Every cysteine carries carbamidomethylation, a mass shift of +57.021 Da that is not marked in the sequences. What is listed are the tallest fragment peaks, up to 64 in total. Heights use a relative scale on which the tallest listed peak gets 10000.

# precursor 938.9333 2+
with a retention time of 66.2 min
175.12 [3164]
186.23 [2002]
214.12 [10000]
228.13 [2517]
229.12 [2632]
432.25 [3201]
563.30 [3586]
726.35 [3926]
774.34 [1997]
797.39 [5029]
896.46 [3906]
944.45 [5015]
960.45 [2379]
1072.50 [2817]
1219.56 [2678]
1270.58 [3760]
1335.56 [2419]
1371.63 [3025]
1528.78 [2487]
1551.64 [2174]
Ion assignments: {"175.12": "y1", "432.25": "y4", "563.30": "y5", "726.35": "y6", "797.39": "y7", "944.45": "y8", "1219.56": "y10", "214.12": "b2", "1270.58": "y11-CH4SO", "1371.63": "y12-CH4SO", "228.13": "internal NL", "229.12": "internal LD"}
Sequence: VNLDTDM[Oxidation]QFAYMSGIR
Est. probability: 99%
Modifications: oxidation on M7
Explained intensity: 71%
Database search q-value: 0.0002

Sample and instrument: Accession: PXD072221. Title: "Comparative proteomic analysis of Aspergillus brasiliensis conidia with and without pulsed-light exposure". Biological source: Aspergillus brasiliensis CBS 101740. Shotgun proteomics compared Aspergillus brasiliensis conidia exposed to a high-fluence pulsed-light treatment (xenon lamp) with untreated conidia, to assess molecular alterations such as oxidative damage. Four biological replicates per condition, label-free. Sample details: strain: CBS 101740; material: conidia; treatment: untreated control; dose: 0 J/cm2. Protease used: trypsin. Spectra were acquired on Q Exactive HF.